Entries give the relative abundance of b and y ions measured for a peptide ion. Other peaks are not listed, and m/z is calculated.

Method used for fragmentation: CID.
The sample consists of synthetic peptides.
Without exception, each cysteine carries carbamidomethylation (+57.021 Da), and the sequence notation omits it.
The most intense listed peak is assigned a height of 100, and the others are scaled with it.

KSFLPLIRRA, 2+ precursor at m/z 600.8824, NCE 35
216.134 : 4 (b2)
246.156 : 7 (y2)
287.173 : 1 (b5^2)
363.203 : 11 (b3)
363.243 : 11 (y6^2)
400.257 : 1 (b7^2)
402.257 : 2 (y3)
419.785 : 8 (y7^2)
476.287 : 20 (b4)
478.308 : 3 (b8^2)
493.319 : 22 (y8^2)
515.341 : 3 (y4)
536.835 : 32 (y9^2)
556.359 : 100 (b9^2)
573.340 : 10 (b5)
628.425 : 2 (y5)
686.424 : 3 (b6)
725.478 : 44 (y6)
799.508 : 8 (b7)
838.562 : 6 (y7)
955.609 : 16 (b8)
985.631 : 8 (y8)
1072.663 : 13 (y9)

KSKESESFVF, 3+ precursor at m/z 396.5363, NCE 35
166.086 : 16 (y1)
172.618 : 1 (b3^2)
216.134 : 1 (b2)
237.140 : 1 (b4^2)
265.155 : 1 (y2)
344.229 : 1 (b3)
345.177 : 1 (b6^2)
388.693 : 1 (b7^2)
412.223 : 1 (y3)
462.227 : 2 (b8^2)
473.272 : 1 (b4)
486.737 : 1 (y8^2)
499.255 : 1 (y4)
511.761 : 100 (b9^2)
530.253 : 1 (y9^2)
560.304 : 1 (b5)
628.298 : 1 (y5)
689.346 : 1 (b6)
715.330 : 1 (y6)
776.378 : 1 (b7)
923.447 : 1 (b8)
1022.515 : 1 (b9)

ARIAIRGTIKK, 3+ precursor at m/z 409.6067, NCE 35
138.108 : 1 (y2^2)
147.113 : 14 (y1)
171.118 : 1 (b3^2)
206.637 : 1 (b4^2)
228.146 : 4 (b2)
245.173 : 1 (y4^2)
263.179 : 1 (b5^2)
273.684 : 1 (y5^2)
275.208 : 1 (y2)
351.735 : 1 (y6^2)
369.740 : 1 (b7^2)
412.267 : 2 (b4)
420.264 : 9 (b8^2)
443.795 : 1 (y8^2)
489.340 : 1 (y4)
525.351 : 3 (b5)
540.854 : 100 (b10^2)
546.361 : 2 (y5)
578.388 : 1 (y10^2)
681.452 : 1 (b6)
702.462 : 1 (y6)
738.473 : 1 (b7)
815.546 : 1 (y7)
839.521 : 1 (b8)
886.583 : 1 (y8)
952.605 : 1 (b9)

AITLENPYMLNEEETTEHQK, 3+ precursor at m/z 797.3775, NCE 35
275.171 : 1 (y2)
286.176 : 2 (b3)
372.188 : 1 (y6^2)
399.260 : 2 (b4)
412.230 : 1 (y3)
501.230 : 1 (y8^2)
528.303 : 3 (b5)
541.273 : 1 (y4)
622.773 : 1 (y10^2)
642.321 : 3 (y5)
642.346 : 3 (b6)
679.315 : 1 (y11^2)
739.398 : 1 (b7)
743.368 : 1 (y6)
744.835 : 1 (y12^2)
826.367 : 1 (y13^2)
872.411 : 1 (y7)
874.893 : 35 (y14^2)
902.462 : 1 (b8)
931.915 : 48 (y15^2)
996.436 : 66 (y16^2)
1001.453 : 1 (y8)
1052.978 : 28 (y17^2)
1058.481 : 1 (b18^2)
1103.502 : 100 (y18^2)
1122.510 : 1 (b19^2)
1130.496 : 1 (y9)
1146.586 : 1 (b10)
1244.539 : 1 (y10)
1260.629 : 1 (b11)
1357.623 : 1 (y11)
1488.663 : 1 (y12)
1647.757 : 1 (b14)

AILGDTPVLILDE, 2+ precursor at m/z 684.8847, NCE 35
263.087 : 9 (y2)
298.213 : 1 (b3)
355.234 : 1 (b4)
376.171 : 48 (y3)
470.261 : 9 (b5)
489.255 : 9 (y4)
571.309 : 9 (b6)
602.340 : 16 (y5)
668.361 : 1 (b7)
701.408 : 1 (y6)
767.430 : 16 (b8)
798.461 : 12 (y7)
880.514 : 14 (b9)
899.508 : 15 (y8)
993.598 : 100 (b10)
1014.535 : 1 (y9)
1071.557 : 3 (y10)
1106.682 : 14 (b11)
1184.641 : 1 (y11)
1221.709 : 4 (b12)

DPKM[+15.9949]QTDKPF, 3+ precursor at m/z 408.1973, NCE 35
166.086 : 8 (y1)
171.095 : 1 (b3^2)
196.121 : 1 (y3^2)
213.087 : 8 (b2)
244.612 : 6 (b4^2)
253.634 : 9 (y4^2)
263.139 : 9 (y2)
304.158 : 8 (y5^2)
308.642 : 11 (b5^2)
341.182 : 14 (b3)
359.165 : 78 (b6^2)
368.187 : 6 (y6^2)
391.234 : 23 (y3)
416.679 : 3 (b7^2)
441.705 : 6 (y7^2)
480.726 : 6 (b8^2)
488.217 : 10 (b4)
505.752 : 35 (y8^2)
506.261 : 100 (y4)
529.253 : 12 (b9^2)
554.279 : 12 (y9^2)
607.309 : 22 (y5)
616.276 : 5 (b5)
717.324 : 1 (b6)
735.367 : 1 (y6)
832.351 : 1 (b7)
882.403 : 1 (y7)
960.445 : 1 (b8)

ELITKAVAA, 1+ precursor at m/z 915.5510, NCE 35
331.198 : 1 (y4)
356.218 : 1 (b3)
457.266 : 7 (b4)
459.293 : 5 (y5)
560.340 : 7 (y6)
585.361 : 8 (b5)
656.398 : 31 (b6)
673.424 : 3 (y7)
755.466 : 100 (b7)
826.503 : 81 (b8)

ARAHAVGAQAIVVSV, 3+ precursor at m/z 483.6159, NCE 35
150.095 : 1 (b3^2)
205.118 : 23 (y2)
218.624 : 1 (b4^2)
228.146 : 1 (b2)
254.143 : 1 (b5^2)
299.183 : 1 (b3)
304.187 : 12 (y3)
332.188 : 1 (b7^2)
403.255 : 8 (y4)
431.736 : 3 (b9^2)
436.242 : 2 (b4)
467.254 : 6 (b10^2)
507.279 : 1 (b5)
516.339 : 1 (y5)
523.796 : 23 (b11^2)
573.331 : 99 (b12^2)
587.376 : 1 (y6)
606.347 : 1 (b6)
611.351 : 1 (y13^2)
622.865 : 100 (b13^2)
663.369 : 1 (b7)
666.381 : 43 (b14^2)
689.402 : 1 (y14^2)
715.435 : 1 (y7)
734.406 : 1 (b8)
843.493 : 1 (y9)
862.464 : 1 (b9)
933.501 : 1 (b10)
942.562 : 1 (y10)
1046.585 : 1 (b11)
1145.654 : 1 (b12)

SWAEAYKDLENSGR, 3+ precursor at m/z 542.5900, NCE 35
160.090 : 1 (y3^2)
175.119 : 1 (y1)
217.111 : 1 (y4^2)
232.140 : 1 (y2)
274.119 : 18 (b2)
281.633 : 1 (y5^2)
319.172 : 1 (y3)
338.175 : 1 (y6^2)
345.156 : 3 (b3)
395.688 : 1 (y7^2)
433.215 : 7 (y4)
459.736 : 3 (y8^2)
474.198 : 3 (b4)
476.214 : 1 (b8^2)
532.756 : 4 (b9^2)
545.235 : 1 (b5)
562.258 : 5 (y5)
576.786 : 11 (y10^2)
597.277 : 4 (b10^2)
641.307 : 20 (y11^2)
654.299 : 1 (b11^2)
675.342 : 1 (y6)
676.826 : 100 (y12^2)
708.299 : 2 (b6)
726.326 : 1 (b13^2)
790.369 : 2 (y7)
836.394 : 1 (b7)
918.464 : 1 (y8)
951.421 : 1 (b8)
1064.505 : 1 (b9)
1193.547 : 1 (b10)

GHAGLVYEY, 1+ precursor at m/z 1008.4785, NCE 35
311.124 : 1 (y2)
323.146 : 1 (b4)
436.230 : 18 (b5)
474.187 : 4 (y3)
535.299 : 60 (b6)
573.255 : 1 (y4)
686.340 : 1 (y5)
698.362 : 50 (b7)
743.361 : 2 (y6)
814.398 : 9 (y7)
827.405 : 100 (b8)
951.457 : 1 (y8)

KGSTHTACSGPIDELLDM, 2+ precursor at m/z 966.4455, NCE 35
374.203 : 1 (b4)
378.169 : 1 (y3)
465.709 : 1 (b9^2)
491.253 : 2 (y4)
494.219 : 1 (b10^2)
511.262 : 4 (b5)
599.288 : 4 (b12^2)
612.310 : 4 (b6)
620.296 : 3 (y5)
656.801 : 12 (b13^2)
683.347 : 9 (b7)
721.322 : 19 (b14^2)
735.323 : 3 (y6)
777.865 : 81 (b15^2)
779.847 : 4 (y14^2)
834.406 : 97 (b16^2)
843.378 : 12 (b8)
848.407 : 1 (y7)
873.887 : 4 (y16^2)
891.920 : 100 (b17^2)
902.398 : 25 (y17^2)
930.410 : 11 (b9)
945.460 : 6 (y8)
987.431 : 7 (b10)
1002.481 : 4 (y9)
1084.484 : 2 (b11)
1089.513 : 5 (y10)
1197.568 : 22 (b12)
1249.544 : 5 (y11)
1312.595 : 18 (b13)
1320.581 : 4 (y12)
1421.629 : 3 (y13)
1441.638 : 7 (b14)
1554.722 : 7 (b15)
1558.688 : 2 (y14)
1659.735 : 1 (y15)
1667.806 : 1 (b16)
1746.767 : 1 (y16)
1782.833 : 1 (b17)
1803.789 : 1 (y17)

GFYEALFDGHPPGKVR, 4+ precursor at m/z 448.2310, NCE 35
175.119 : 1 (y1)
186.124 : 1 (y5^3)
205.097 : 5 (b2)
218.475 : 1 (y6^3)
230.156 : 1 (y4^2)
264.161 : 1 (y7^3)
274.187 : 1 (y2)
283.168 : 1 (y8^3)
321.510 : 1 (y9^3)
327.208 : 1 (y6^2)
368.160 : 1 (b3)
370.533 : 6 (y10^3)
395.738 : 1 (y7^2)
402.282 : 1 (y3)
408.228 : 3 (y11^3)
424.248 : 2 (y8^2)
431.907 : 4 (y12^3)
459.304 : 1 (y4)
474.921 : 4 (y13^3)
481.762 : 4 (y9^2)
497.203 : 1 (b4)
506.245 : 1 (b14^3)
529.276 : 100 (y14^3)
539.268 : 1 (b15^3)
555.296 : 7 (y10^2)
568.240 : 2 (b5)
569.254 : 1 (b10^2)
578.298 : 1 (y15^3)
611.838 : 2 (y11^2)
617.780 : 1 (b11^2)
647.357 : 9 (y12^2)
653.409 : 1 (y6)
681.324 : 2 (b6)
711.878 : 1 (y13^2)
828.393 : 1 (b7)
847.490 : 1 (y8)
943.420 : 1 (b8)

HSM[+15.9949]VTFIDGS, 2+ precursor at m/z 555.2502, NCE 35
163.071 : 2 (y2)
225.098 : 4 (b2)
278.098 : 20 (y3)
360.163 : 4 (b6^2)
372.134 : 2 (b3)
391.182 : 15 (y4)
416.705 : 63 (b7^2)
471.202 : 21 (b4)
474.218 : 13 (b8^2)
502.729 : 53 (b9^2)
538.251 : 24 (y5)
572.250 : 27 (b5)
639.298 : 13 (y6)
719.318 : 69 (b6)
738.367 : 2 (y7)
832.402 : 100 (b7)
885.402 : 1 (y8)
947.429 : 37 (b8)
972.434 : 1 (y9)
1004.451 : 8 (b9)

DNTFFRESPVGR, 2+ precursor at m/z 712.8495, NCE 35
230.077 : 1 (b2)
232.140 : 1 (y2)
331.125 : 1 (b3)
331.209 : 1 (y3)
391.185 : 1 (b6^2)
428.262 : 5 (y4)
455.706 : 1 (b7^2)
474.257 : 1 (y8^2)
478.193 : 1 (b4)
499.222 : 1 (b8^2)
515.294 : 11 (y5)
547.749 : 2 (b9^2)
547.791 : 2 (y9^2)
597.283 : 1 (b10^2)
598.315 : 3 (y10^2)
625.262 : 1 (b5)
644.336 : 4 (y6)
655.336 : 100 (y11^2)
781.363 : 2 (b6)
800.437 : 1 (y7)
910.405 : 8 (b7)
947.506 : 1 (y8)
997.437 : 4 (b8)
1094.490 : 1 (b9)
1094.574 : 1 (y9)
1193.559 : 3 (b10)
1195.622 : 1 (y10)
1250.580 : 3 (b11)